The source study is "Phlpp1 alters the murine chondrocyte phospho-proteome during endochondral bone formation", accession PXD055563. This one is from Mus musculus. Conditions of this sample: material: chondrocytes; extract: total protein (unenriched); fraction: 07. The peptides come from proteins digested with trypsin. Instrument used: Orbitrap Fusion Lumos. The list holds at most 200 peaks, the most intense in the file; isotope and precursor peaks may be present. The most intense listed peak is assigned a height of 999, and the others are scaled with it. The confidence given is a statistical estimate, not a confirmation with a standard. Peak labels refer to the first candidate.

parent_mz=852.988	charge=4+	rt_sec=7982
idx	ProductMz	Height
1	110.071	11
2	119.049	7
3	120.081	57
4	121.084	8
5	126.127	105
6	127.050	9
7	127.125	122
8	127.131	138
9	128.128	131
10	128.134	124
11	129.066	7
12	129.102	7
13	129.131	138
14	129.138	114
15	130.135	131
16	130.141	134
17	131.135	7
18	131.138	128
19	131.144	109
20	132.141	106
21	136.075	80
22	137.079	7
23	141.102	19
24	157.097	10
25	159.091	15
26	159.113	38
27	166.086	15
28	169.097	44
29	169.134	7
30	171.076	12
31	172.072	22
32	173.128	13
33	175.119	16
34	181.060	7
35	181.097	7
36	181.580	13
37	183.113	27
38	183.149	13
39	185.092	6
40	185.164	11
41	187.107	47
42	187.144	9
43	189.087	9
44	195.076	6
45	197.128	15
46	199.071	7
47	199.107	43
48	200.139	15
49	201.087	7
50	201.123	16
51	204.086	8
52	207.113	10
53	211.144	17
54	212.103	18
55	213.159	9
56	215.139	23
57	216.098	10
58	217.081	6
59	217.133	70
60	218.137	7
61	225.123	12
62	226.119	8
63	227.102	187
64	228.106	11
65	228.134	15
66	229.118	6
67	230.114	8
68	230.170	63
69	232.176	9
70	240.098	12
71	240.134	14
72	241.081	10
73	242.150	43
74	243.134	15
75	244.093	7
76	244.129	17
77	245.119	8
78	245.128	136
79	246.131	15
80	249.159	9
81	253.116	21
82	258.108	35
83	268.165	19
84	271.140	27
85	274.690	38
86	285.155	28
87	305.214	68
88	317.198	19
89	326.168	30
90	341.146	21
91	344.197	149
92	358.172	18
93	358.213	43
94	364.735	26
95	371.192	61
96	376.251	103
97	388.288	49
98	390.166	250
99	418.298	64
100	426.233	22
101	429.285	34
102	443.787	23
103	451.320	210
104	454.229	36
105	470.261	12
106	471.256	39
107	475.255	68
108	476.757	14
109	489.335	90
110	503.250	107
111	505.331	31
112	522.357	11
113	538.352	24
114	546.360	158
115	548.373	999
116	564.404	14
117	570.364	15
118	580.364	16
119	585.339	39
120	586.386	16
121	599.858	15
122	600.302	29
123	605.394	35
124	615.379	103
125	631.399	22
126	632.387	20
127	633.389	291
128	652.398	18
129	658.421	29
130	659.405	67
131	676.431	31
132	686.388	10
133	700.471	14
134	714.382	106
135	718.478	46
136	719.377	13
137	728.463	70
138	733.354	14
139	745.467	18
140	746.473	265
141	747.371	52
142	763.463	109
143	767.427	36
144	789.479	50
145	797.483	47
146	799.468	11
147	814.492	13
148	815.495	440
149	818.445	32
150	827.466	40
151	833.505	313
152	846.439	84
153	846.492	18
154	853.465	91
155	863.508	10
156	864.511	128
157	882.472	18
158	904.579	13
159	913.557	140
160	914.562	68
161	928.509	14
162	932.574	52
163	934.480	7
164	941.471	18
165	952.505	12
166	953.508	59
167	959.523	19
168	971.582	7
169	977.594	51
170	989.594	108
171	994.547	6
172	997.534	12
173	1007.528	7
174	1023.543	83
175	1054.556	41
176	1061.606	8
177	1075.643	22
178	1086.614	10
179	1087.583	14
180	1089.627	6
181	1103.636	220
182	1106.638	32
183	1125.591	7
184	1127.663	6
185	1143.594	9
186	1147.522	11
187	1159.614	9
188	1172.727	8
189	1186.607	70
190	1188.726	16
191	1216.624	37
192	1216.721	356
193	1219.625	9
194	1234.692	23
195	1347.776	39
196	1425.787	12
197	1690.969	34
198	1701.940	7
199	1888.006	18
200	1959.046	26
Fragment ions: 451.320: y1 +K[TMTpro], 548.373: y2 +P, 274.690: y2 2+, 676.431: y3 +Q, 763.463: y4 +S, 864.511: y5 +T, 977.594: y6 +I, 1106.638: y7 +E, 1234.692: y8 +Q, 1347.776: y9 +L, 1690.969: y12 +PFV, 376.251: b1 +[TMTpro]-A, 489.335: b2 +L, 546.360: b3 +G, 633.389: b4 +S, 746.473: b5 +I, 833.505: b6 +S, 932.574: b7 +V, 989.594: b8 +G, 1103.636: b9 +N, 1216.721: b10 +L, 658.421: y3-H2O, 659.405: y3-NH3, 846.492: y5-H2O, 615.379: b4-H2O, 728.463: b5-H2O, 815.495: b6-H2O, 971.582: b8-H2O, 1086.614: b9-NH3, 1425.787: b12-NH3, 1701.940: b14-NH3, 605.394: a4, 718.478: a5, 904.579: a7, 1075.643: a9, 1188.726: a10, 129.102: internal-VG-CO, 157.097: internal-VG, 159.113: internal-SV-CO, 169.097: internal-SV-H2O, 171.076: internal-TS-H2O, 172.072: internal-GN, 173.128: internal-SI-CO, 183.113: internal-SI-H2O, 183.149: internal-LP-CO, 185.164: internal-VL-CO, 187.107: internal-SV, 187.144: internal-IT-CO, 189.087: internal-TS, 197.128: internal-IT-H2O, 199.107: internal-PE-CO, 200.139: internal-NL-CO, 201.123: internal-SI, 211.144: internal-LP, 213.159: internal-VL, 215.139: internal-IT, 216.098: internal-SQ, 217.133: internal-PF-CO, 225.123: internal-EI-H2O, 226.119: internal-QP, 227.102: internal-PE, 228.134: internal-NL, 230.114: internal-QE-CO, 240.098: internal-QE-H2O, 242.150: internal-LQ, 243.134: internal-EI, 244.129: internal-SVG, 245.128: internal-PF, 258.108: internal-QE, 271.140: internal-VGN, 285.155: internal-GNL, 344.197: internal-PFV, 358.172: internal-SVGN, 358.213: internal-LPF, 371.192: internal-LQE, 390.166: internal-PEY, 454.229: internal-NLPE, 470.261: internal-VLQE, 503.250: internal-LPEY, 585.339: internal-PFVLQ, 600.302: internal-PEYLP, 714.382: internal-PFVLQE, 747.371: internal-PEYLPF, 120.081: immonium F, 136.075: immonium Y, 305.214: intact tag, 126.127: reporter ion, 127.125: reporter ion, 127.131: reporter ion, 128.128: reporter ion, 128.134: reporter ion, 129.131: reporter ion, 129.138: reporter ion, 130.135: reporter ion, 130.141: reporter ion, 131.135: reporter ion, 131.138: reporter ion, 131.144: reporter ion, 132.141: reporter ion, 121.084: immonium F isotope, 137.079: immonium Y isotope, 218.137: internal-PF-CO isotope, 228.106: internal-PE isotope, 246.131: internal-PF isotope
Possible identities: {"[TMTpro]-ALGSISVGNLPEYLPFVLQEITSQPK[TMTpro]": 0.99}
Modified residues: a TMTpro tag on the N-terminus and a TMTpro tag on K26; Intensity explained: 79%; Cleavages seen: 20 of 25; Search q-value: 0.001; Order not fixed by the main ion series: P11-L14, P15-V17